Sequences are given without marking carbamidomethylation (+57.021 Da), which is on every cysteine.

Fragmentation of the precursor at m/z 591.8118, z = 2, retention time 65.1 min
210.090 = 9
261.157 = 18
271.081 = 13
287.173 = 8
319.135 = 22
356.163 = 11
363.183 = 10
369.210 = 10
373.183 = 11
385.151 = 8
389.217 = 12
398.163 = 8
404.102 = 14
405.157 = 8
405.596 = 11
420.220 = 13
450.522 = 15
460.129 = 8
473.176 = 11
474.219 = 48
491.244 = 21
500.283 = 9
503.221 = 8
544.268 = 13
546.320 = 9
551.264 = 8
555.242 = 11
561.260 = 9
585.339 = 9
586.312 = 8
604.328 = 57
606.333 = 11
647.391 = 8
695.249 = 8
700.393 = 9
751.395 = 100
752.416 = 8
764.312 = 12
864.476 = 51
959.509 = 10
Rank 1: NGFLFIQTDK
How sure: 99%
Mods: none; Measured neutral mass: 1181.609 Da; Order taken from the database: N1-F3, T8-K10
Explained peaks: [(261.157, "int. FL"), (319.135, "b3"), (363.183, "y3"), (389.217, "int. FIQ"), (474.219, "y4-NH3"), (491.244, "y4"), (586.312, "y5-H2O"), (604.328, "y5"), (751.395, "y6"), (864.476, "y7")]

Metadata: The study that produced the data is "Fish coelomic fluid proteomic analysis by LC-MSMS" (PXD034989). The study characterises the proteome of rainbow trout coelomic fluid and looks for proteins that explain why salmonid eggs stay viable after ovulation. Coelomic fluid from three salmonid species was compared with ovarian fluid from non-salmonid fishes. Rainbow trout coelomic fluid was also fractionated by gel filtration and anion exchange, and the fractions that preserved egg viability were analysed. Protein digestion was performed with trypsin. Measured on timsTOF Pro.